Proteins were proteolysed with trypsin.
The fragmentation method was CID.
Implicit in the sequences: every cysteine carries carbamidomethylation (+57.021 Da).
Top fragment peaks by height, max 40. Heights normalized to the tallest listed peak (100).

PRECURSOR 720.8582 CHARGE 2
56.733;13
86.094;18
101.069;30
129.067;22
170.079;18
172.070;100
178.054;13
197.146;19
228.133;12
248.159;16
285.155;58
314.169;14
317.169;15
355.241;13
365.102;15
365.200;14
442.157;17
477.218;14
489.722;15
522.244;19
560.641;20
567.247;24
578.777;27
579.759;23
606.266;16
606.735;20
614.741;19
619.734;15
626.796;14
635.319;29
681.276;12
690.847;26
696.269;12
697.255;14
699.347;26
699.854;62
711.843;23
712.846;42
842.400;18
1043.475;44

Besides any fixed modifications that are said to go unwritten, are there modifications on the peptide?
Yes. Modification(s): carbamylation on the N-terminus.

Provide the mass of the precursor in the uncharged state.
Computed: 1439.702 Da. Method: (m/z − 1.00728) × 2.

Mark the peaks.
248.159  y2
606.266  y5
842.400  y7
1043.475  y9
522.244  y9 2+
578.777  y10 2+
635.319  y11 2+
172.070  b1
285.155  b2
626.796  y11-NH3 2+
711.843  parent-H2O 2+
86.094  imm L/I
101.069  imm Q

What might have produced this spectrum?
1) [+43.0058]-QLINSHVEDNTK (90%)